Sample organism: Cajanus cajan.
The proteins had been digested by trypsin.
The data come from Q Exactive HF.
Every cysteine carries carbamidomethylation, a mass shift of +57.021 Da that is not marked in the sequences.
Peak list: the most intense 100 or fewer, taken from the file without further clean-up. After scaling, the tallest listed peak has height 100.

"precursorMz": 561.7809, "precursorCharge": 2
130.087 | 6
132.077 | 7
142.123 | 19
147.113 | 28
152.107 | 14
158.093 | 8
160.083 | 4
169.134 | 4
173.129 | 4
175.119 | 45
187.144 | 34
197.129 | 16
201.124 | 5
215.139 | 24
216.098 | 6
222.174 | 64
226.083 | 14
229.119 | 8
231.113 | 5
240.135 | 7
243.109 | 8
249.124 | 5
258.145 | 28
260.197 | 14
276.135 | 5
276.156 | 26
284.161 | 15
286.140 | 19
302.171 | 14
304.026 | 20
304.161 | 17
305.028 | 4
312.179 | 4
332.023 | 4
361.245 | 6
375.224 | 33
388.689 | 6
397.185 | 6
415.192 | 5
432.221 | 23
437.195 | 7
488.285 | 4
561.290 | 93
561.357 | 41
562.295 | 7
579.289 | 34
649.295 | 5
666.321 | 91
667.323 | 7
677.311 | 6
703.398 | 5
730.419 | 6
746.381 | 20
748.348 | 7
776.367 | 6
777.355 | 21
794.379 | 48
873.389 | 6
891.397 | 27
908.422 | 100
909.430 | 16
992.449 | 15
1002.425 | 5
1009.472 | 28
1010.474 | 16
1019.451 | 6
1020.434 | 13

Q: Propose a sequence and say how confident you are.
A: LTNQSFQER [0.99]

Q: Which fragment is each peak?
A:
y7	908.422
y5	666.321
y6	794.379
y1	175.119
y4	579.289
a2	187.144
y8	1009.472
y7-17	891.397
b2	215.139
y3	432.221
y6-17	777.355
y2	304.161
b2-18	197.129
y7 M+1	909.430
y8 M+1	1010.474
y8-17	992.449
NQ internal	243.109
y1-17	158.093
y5 M+1	667.323
y6-18	776.367
TN internal	216.098
y6-18(2+)	388.689
y3-17	415.192
y5-17	649.295
FQ internal	276.135

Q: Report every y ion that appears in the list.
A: y1, y2, y3, y4, y5, y6, y7 and y8.

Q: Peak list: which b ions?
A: b2.

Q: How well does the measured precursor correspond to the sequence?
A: Using the theoretical m/z of 561.7805, one obtains an error of +0.6 ppm.

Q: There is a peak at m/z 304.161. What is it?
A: That's y2 at m/z 304.161, in other words the last 2 residues (ER), charge 1+.